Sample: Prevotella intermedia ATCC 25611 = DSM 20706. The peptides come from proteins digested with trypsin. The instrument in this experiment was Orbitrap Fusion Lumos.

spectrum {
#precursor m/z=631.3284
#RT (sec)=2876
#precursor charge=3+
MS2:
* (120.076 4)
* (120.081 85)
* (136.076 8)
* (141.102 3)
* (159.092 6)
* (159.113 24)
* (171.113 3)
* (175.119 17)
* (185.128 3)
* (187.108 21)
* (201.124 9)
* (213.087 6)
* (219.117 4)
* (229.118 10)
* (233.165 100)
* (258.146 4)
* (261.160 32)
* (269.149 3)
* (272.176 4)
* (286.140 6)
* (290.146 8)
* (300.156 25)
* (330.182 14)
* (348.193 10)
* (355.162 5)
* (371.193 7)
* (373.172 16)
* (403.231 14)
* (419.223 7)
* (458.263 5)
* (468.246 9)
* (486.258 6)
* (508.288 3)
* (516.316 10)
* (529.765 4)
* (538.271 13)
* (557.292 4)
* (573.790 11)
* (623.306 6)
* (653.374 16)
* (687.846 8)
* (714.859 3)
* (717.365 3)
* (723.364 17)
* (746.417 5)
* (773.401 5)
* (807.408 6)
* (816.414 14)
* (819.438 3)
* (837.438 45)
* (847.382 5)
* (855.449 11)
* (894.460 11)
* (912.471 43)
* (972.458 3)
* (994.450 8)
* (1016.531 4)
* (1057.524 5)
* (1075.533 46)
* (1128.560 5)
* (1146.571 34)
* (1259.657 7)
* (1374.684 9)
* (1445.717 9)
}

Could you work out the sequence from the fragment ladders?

For the precursor at m/z 631.3284 in charge state 3+, the neutral mass is 1890.963 Da.

y series from the C-terminal end, starting value H2O + H+ (19.018):
y1 175.119: +156.101 = R
y2 290.146: +115.027 = D
y3 403.231: +113.085 = L/I
y4 516.316: +113.085 = L/I
y5 653.374: +137.058 = H
y ion 855.449: +202.075 = tentatively A + M, or D + S, order unknown
y ion 912.471: +57.022 = G
y ion 1075.533: +163.062 = Y
y ion 1146.571: +71.038 = A
y ion 1259.657: +113.086 = L/I
y ion 1374.684: +115.027 = D
y ion 1445.717: +71.033 = A
Remainder from the last y ion to MH+: 446.25 = a gap (residues unknown)

b fragments, read from the N-terminus, starting with one proton (1.007):
b2 261.160: +260.153 = tentatively F + L/I, order unknown
b3 348.193: +87.033 = S
b ion 746.417: +398.224 = a gap (residues unknown)

b 348.193 plus y 1445.717 differs from the neutral mass plus two protons by 99.07 = V

Result: (260.153 Da)SVADLAYG(202.075 Da)HLLDR, incomplete where a mass is shown. L = Leu or Ile.

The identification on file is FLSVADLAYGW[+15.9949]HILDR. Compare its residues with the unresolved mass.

FL weighs 260.152, for the gap of 260.153.
W[+15.9949] weighs 202.074, for the gap of 202.075.
Calculated mass 1890.963 Da; observed 1890.963 Da.

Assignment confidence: 90%
Explained peaks: 120.081 F immonium | 136.076 Y immonium | 159.092 W immonium | 159.113 internal-SV-28 | 171.113 internal-VA | 175.119 y1 | 185.128 internal-LA | 187.108 internal-SV | 201.124 internal-LS | 229.118 internal-DL | 233.165 a2 | 258.146 internal-SVA | 261.160 b2 | 286.140 internal-VAD | 290.146 y2 | 300.156 internal-ADL | 330.182 b3-18 | 348.193 b3 | 371.193 internal-ADLA | 373.172 internal-SVAD | 403.231 y3 | 419.223 y6-18^2+ | 516.316 y4 | 538.271 y8^2+ | 573.790 y9^2+ | 653.374 y5 | 687.846 y11^2+ | 723.364 y12^2+ | 746.417 b7 | 807.408 y14-18^2+ | 816.414 y14^2+ | 837.438 y6-18 | 855.449 y6 | 894.460 y7-18 | 912.471 y7 | 1057.524 y8-18 | 1075.533 y8 | 1128.560 y9-18 | 1146.571 y9 | 1259.657 y10 | 1374.684 y11 | 1445.717 y12